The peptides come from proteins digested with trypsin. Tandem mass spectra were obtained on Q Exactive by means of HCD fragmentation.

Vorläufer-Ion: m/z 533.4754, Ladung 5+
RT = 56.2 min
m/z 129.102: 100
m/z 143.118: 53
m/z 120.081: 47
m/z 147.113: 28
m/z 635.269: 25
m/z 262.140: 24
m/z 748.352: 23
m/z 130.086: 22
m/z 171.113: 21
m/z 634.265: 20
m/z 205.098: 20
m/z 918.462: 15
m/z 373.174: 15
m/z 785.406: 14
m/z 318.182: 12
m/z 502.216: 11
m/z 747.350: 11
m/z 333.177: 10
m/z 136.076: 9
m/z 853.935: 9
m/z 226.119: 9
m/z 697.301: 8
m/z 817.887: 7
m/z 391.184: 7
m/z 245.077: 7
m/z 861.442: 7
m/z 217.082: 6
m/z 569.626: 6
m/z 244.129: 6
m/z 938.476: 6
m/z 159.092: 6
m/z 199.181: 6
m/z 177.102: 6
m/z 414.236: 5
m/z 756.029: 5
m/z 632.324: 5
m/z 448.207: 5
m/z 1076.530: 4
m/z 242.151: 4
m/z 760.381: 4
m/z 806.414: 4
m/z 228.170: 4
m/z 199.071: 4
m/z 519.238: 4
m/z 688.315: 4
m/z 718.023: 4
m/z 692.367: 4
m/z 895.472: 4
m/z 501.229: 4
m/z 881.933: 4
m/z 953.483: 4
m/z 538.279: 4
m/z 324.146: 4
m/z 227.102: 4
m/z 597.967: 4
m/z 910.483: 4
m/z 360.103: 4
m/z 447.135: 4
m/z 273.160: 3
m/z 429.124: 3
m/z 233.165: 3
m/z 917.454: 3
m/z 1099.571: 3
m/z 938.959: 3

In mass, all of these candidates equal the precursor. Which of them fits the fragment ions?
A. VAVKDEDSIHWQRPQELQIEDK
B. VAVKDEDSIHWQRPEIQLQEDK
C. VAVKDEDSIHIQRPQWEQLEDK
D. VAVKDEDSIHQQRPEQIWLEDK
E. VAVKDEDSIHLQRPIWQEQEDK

B; VAVKDEDSIHWQRPEIQLQEDK. Matched ions (b and y): 12 for A, 14 for B, 10 for C, 9 for D and 10 for E.

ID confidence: 99%
What each peak is:
y1-18 129.102
y1-17 130.086
a2 143.118
y1 147.113
imm(W) 159.092
b2 171.113
y2-18 244.129
y2 262.140
internal DED 360.103
y3-18 373.174
y3 391.184
internal AVKD 414.236
internal DEDS 447.135
y4-18 501.229
y4-17 502.216
y4 519.238
y13^3 569.626
y5 632.324
y11^2 692.367
y18^3 756.029
y6 760.381
y12^2 785.406
y13^2 853.935
y14^2 910.483
b10-18 1076.530
y9 1099.571
Probable co-eluting peptide: FGLLGEDGEK, 2+, precursor 532.77. Ions: b2 205.098, b3 318.182, y3 333.177, y4 448.207, y6 634.265, y7 747.350, y9 917.454